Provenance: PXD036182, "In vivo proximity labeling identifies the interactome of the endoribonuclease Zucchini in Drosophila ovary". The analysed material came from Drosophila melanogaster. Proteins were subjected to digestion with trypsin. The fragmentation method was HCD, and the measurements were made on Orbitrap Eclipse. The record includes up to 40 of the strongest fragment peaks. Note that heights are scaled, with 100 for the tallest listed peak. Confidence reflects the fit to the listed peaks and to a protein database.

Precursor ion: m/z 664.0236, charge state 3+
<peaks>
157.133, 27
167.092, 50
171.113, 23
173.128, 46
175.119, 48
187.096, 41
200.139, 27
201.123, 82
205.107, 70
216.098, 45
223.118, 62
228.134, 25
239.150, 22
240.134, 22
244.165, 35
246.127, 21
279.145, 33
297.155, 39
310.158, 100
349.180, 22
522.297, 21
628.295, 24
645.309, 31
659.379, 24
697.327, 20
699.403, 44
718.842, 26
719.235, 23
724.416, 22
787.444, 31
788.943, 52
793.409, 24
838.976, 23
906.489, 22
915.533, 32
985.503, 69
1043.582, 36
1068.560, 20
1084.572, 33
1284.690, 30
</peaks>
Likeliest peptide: KSDIYVSLVSSTH(cam)QVAAK
Match confidence: 35%
Observed mass: 1989.049 Da
Interpreted peaks: y2-H2O 200.14; y2-NH3 201.12; b7 793.41; b8 906.49; y9 985.50; y10 1084.57; y12 1284.69